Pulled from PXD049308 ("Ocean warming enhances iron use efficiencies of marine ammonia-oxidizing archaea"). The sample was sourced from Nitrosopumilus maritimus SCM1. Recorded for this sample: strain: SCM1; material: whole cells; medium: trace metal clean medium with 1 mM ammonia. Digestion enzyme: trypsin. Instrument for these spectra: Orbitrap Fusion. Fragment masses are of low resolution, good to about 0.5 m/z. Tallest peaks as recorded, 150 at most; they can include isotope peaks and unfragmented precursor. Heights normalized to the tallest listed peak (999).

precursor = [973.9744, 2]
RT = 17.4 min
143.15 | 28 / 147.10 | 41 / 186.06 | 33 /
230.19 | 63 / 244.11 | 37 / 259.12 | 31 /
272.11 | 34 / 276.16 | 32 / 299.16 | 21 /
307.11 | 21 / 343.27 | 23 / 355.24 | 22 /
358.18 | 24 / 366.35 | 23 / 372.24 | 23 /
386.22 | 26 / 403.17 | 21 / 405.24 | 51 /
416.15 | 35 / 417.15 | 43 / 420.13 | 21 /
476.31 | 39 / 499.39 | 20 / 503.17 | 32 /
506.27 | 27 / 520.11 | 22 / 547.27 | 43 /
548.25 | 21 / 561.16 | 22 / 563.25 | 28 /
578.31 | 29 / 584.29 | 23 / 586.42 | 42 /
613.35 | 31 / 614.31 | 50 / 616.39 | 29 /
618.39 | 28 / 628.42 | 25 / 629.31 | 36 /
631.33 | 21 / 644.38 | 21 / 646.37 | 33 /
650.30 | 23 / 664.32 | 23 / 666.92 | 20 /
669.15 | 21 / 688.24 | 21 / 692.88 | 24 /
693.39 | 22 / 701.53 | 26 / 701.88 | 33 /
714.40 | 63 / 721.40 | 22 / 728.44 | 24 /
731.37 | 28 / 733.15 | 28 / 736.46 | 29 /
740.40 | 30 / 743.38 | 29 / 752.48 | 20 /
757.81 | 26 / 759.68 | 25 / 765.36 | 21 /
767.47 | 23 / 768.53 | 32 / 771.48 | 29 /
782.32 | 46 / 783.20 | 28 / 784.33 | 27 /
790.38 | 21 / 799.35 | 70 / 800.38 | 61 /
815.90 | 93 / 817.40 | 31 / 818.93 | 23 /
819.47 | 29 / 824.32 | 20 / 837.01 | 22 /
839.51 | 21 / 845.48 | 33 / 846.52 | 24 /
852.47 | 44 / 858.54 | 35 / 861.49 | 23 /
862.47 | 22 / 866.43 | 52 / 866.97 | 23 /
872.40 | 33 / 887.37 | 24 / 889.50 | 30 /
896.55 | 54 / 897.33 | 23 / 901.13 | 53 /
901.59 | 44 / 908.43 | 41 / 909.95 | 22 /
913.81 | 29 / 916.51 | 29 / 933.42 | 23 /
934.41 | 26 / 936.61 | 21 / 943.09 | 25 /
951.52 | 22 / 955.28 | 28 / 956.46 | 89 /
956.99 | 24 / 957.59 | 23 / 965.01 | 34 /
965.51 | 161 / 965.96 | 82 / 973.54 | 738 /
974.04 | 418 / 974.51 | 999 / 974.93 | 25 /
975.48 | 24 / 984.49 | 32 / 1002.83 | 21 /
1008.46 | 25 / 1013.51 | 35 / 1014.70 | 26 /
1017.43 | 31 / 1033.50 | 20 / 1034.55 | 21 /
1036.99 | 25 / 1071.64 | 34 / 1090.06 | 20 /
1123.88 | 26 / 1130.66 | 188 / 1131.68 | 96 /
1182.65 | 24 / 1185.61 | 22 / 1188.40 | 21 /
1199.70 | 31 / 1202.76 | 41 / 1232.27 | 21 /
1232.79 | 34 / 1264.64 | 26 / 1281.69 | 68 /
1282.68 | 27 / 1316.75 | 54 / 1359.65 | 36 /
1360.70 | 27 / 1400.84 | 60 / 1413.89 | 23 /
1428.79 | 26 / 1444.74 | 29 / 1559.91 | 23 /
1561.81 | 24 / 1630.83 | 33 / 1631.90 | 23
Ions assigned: 147.10 is y1 +K; 276.16 is y2 +E; 405.24 is y3 +E; 476.31 is y4 +A; 547.27 is y5 +A; 646.37 is y6 +V; 896.55 is y8 +HL; 1130.66 is y10 +PH; 1316.75 is y11 +W; 1444.74 is y12 +Q; 1559.91 is y13 +D; 1630.83 is y14 +A; 815.90 is y14^2+; 503.17 is b5; 631.33 is b6 +Q; 817.40 is b7 +W; 1400.84 is b12; 628.42 is y6-18; 299.16 is b3-18; 613.35 is b6-18; 614.31 is b6-17; 799.35 is b7-18; 965.01 is prec-18^2+; 548.25 is y5 M+1; 1131.68 is y10 M+1; 1631.90 is y14 M+1
Possible identities: {"NTTADQWPHHLVAAEEK": "high, 99%"}
Chemical formula: C85H127N25O28 | Theoretical neutral mass: 1945.9282 Da | Backbone bonds with an ion: 12 of 16 | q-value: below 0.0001 | Taxon: Nitrosopumilus maritimus